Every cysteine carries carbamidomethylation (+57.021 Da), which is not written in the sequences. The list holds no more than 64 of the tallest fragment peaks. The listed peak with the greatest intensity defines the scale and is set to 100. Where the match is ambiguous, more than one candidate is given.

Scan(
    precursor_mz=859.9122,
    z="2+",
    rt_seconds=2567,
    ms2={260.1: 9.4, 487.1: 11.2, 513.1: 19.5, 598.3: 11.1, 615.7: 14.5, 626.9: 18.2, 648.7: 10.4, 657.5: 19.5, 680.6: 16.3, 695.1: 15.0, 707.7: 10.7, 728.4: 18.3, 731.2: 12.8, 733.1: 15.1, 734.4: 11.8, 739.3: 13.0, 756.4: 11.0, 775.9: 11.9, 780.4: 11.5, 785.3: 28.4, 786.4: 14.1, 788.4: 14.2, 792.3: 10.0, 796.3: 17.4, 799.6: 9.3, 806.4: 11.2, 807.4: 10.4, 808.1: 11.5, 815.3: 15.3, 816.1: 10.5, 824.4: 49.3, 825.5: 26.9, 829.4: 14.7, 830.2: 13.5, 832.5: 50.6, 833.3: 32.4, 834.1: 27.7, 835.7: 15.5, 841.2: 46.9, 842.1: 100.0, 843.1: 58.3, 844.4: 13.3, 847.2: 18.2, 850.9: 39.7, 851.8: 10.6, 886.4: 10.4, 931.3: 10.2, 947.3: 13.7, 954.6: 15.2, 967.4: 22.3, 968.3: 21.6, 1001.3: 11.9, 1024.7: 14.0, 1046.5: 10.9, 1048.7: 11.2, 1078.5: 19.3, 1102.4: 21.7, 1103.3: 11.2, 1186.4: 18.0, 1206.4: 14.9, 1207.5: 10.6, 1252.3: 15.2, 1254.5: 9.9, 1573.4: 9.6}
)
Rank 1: APTQDCCTGLQQVLK
Conf.: 0.99
Modified residues: only the fixed ones | Precursor error: -1.7 ppm | Backbone bonds with an ion: 9 of 14 | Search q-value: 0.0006 | Observed mass: 1717.810 Da | Order not fixed by the main ion series: T3-D5, L10-Q11, Q12-V13, L14-K15
Assigned peaks: {"260.1": "y2+", "487.1": "y4+", "513.1": "b5+", "598.3": "y5-NH3+", "728.4": "y6+", "775.9": "y13++", "785.3": "y7+", "786.4": "y7+ M+1", "815.3": "b7-H2O+ or y14-H2O++", "824.4": "y14++", "850.9": "precursor-H2O++", "886.4": "y8+", "1046.5": "y9+", "1206.4": "y10+", "1207.5": "y10+ M+1"}

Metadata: enzyme=trypsin. Frag. method: CID. Fragment masses are of low resolution, good to about 0.5 m/z.